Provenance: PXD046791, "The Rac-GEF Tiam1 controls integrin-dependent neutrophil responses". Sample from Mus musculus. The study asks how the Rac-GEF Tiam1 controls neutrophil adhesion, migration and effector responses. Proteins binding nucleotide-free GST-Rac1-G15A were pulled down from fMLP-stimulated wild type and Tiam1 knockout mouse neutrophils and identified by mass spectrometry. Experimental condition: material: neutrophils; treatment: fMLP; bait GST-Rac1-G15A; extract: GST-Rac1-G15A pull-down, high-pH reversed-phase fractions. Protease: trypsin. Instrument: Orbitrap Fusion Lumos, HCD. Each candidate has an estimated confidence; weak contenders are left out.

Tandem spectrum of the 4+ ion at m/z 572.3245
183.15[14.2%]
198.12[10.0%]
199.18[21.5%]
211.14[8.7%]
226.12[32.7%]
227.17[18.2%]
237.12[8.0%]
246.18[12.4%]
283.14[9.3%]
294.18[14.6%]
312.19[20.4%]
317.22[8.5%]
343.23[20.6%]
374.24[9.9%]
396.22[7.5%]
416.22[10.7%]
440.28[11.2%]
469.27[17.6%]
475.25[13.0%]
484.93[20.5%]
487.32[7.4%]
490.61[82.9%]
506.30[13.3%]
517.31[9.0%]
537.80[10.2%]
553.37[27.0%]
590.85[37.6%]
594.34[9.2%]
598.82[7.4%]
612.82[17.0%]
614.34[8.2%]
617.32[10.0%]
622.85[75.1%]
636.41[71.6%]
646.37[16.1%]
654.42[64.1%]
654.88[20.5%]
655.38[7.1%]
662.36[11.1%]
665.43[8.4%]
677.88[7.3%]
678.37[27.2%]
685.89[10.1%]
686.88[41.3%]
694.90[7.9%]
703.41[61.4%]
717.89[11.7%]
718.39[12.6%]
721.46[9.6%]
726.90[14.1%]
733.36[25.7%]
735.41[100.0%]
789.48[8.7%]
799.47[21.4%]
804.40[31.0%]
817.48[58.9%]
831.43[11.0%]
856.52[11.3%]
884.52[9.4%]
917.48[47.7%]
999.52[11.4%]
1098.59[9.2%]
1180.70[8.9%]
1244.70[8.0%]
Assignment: KLTPITYPQGLAMAKE[Carbamidomethyl]IGAVK (speculative); KLTPITYPQGLAMAK[Carbamidomethyl]EIGAVK (speculative); KLTPITYPQGLAM[Carbamidomethyl]AKEIGAVK (speculative)
Peaks accounted for, assuming the first:
m/z 246.18: y2
m/z 317.22: y3
m/z 374.24: y4
m/z 487.32: y5
m/z 537.80: y10++
m/z 594.34: y11++
m/z 1244.70: y12
m/z 622.85: y12++
m/z 686.88: y13++
m/z 735.41: y14++
m/z 490.61: y14+++
m/z 343.23: b3
m/z 440.28: b4
m/z 553.37: b5
m/z 654.42: b6
m/z 817.48: b7
m/z 655.38: y6-H2O
m/z 614.34: y12-NH3++
m/z 677.88: y13-H2O++
m/z 678.37: y13-NH3++
m/z 726.90: y14-NH3++
m/z 636.41: b6-H2O
m/z 799.47: b7-H2O
m/z 789.48: a7
m/z 183.15: internal-PI-CO
m/z 198.12: internal-PQ-CO
m/z 211.14: internal-PI
m/z 226.12: internal-PQ
m/z 283.14: internal-PQG
m/z 294.18: internal-LTP-H2O
m/z 312.19: internal-LTP
m/z 396.22: internal-PQGL
m/z 475.25: internal-PITY